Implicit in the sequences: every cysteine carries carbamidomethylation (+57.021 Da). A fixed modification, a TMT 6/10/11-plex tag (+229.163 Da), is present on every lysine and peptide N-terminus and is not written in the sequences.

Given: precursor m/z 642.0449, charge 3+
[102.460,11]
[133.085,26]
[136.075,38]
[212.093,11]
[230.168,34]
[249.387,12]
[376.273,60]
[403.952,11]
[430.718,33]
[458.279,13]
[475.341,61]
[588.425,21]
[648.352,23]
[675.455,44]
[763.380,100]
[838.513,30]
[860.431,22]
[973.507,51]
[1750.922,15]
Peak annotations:
y1 +K: 376.27
y2 +V: 475.34
y3 +L: 588.43
y4 +S: 675.46
y5 +Y: 838.51
b4: 648.35
b5 +D: 763.38
b6 +P: 860.43
b7 +I: 973.51
Imm-Y: 136.08
tag ion: 230.17
Putative peptide: AFAEDPIIYSLVK (confident)
Mods: only the fixed ones
Elemental formula: C86[13C]8H148N16[15N]2O24
Backbone bonds with an ion: 9 of 12
Taxon: Gallus gallus
Neutral mass: 1923.113 Da

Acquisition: Sample from Gallus gallus. Sample details: strain: specific-pathogen-free chicken; material: bursa of Fabricius; fraction: 5. Proteolysis was carried out with trypsin. Fragment spectra were generated by HCD and measured on Q Exactive Plus.